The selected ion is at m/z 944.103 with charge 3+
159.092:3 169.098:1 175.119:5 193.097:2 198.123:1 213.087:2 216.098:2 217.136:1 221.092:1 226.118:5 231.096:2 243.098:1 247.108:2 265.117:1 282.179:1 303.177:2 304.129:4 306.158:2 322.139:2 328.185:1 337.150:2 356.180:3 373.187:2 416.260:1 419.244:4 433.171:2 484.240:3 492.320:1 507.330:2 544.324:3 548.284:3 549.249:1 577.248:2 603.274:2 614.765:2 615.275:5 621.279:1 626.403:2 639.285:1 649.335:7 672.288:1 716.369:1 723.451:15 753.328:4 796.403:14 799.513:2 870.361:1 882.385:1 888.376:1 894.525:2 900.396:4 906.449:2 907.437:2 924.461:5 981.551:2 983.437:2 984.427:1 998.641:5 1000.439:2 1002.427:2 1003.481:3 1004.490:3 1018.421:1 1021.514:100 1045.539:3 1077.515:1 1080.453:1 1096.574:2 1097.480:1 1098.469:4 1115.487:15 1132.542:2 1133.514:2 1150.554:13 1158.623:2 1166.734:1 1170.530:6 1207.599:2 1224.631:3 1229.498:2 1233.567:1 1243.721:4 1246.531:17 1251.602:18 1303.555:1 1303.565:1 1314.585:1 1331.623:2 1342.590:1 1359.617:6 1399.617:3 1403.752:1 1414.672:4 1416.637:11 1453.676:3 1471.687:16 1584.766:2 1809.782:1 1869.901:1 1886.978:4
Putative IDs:
- LDWSHNFTNMLGYTEPQFTELMR - very high
Mods: none; Elemental formula: C127H184N32O38S2; Monoisotopic mass: 2829.2891 Da; Share of listed intensity explained: 74%; Bonds covered: 17 of 22; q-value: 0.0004
Explained peaks: 159.092 (immonium W), 175.119 (y1), 193.097 (int(GY-CO)), 198.123 (int(PQ-CO)), 213.087 (int(TE-H2O)), 216.098 (int(TN)), 221.092 (int(GY)), 226.118 (int(PQ)), 231.096 (int(TE)), 247.108 (int(YT-H2O)), 265.117 (int(YT)), 304.129 (int(GYT-H2O)), 306.158 (y2), 322.139 (int(GYT)), 373.187 (int(PQF)), 419.244 (y3), 548.284 (y4), 549.249 (b9-H2O²⁺), 603.274 (int(PQFTE)), 614.765 (b10-H2O²⁺), 621.279 (b5-H2O), 639.285 (b5), 649.335 (y5), 753.328 (b6), 796.403 (y6), 882.385 (b7-H2O), 900.396 (b7), 906.449 (y7-H2O), 907.437 (y7-NH3), 924.461 (y7), 983.437 (b8-H2O), 984.427 (b8-NH3), 1004.490 (y8-NH3), 1021.514 (y8), 1097.480 (b9-H2O), 1098.469 (b9-NH3), 1115.487 (b9), 1132.542 (y9-H2O), 1133.514 (y9-NH3), 1150.554 (y9), 1229.498 (b10-NH3), 1246.531 (b10), 1251.602 (y10), 1331.623 (a11), 1342.590 (b11-NH3), 1359.617 (b11), 1399.617 (b12-NH3), 1414.672 (y11), 1416.637 (b12), 1453.676 (y12-H2O), 1471.687 (y12), 1584.766 (y13), 1809.782 (b15)

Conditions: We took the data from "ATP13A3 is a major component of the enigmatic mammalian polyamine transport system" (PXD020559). The sample analysed here came from Cricetulus griseus. The study asks why mutant Chinese hamster ovary cells (CHO-MG) take up less polyamine and resist the polyamine synthesis inhibitor MGBG. Label-free membrane proteomics compared four biological replicates each of wild-type CHO and CHO-MG cells, alongside genome sequencing and knockdown or complementation of ATP13A3. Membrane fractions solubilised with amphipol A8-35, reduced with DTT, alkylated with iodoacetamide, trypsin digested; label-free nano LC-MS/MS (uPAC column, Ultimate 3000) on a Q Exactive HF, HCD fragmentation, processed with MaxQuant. Experimental condition: strain: CHO cells; material: cells; extract: membrane fraction. Protease used: trypsin. Data were collected on Q Exactive HF. Multiply charged fragments may be listed at their singly charged m/z, since the data were charge-deconvoluted.